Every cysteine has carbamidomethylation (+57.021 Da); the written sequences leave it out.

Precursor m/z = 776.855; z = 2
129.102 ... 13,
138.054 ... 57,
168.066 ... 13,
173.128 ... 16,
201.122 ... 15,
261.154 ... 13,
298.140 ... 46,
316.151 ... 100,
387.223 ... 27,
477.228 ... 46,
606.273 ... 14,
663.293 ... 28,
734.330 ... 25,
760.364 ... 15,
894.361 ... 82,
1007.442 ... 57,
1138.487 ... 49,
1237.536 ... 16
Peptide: VTDVMLCAGETDGGK (0.99)
Mods: only the fixed ones; Formula: C62H105N17O25S2; Calculated monoisotopic mass: 1551.6909 Da; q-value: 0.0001; Measured neutral mass: 1551.695 Da; Residues whose order the peaks leave open: V1-T2, T11-D12, G13-K15
Peak annotations: y1-H2O (129.102), a2 (173.128), b2 (201.122), y3 (261.154), b3-H2O (298.140), b3 (316.151), y5 (477.228), y6 (606.273), y7 (663.293), y8 (734.330), y9 (894.361), y10 (1007.442), y11 (1138.487), y12 (1237.536)

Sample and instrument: The proteins were cleaved with trypsin. The instrument used was Q Exactive Plus.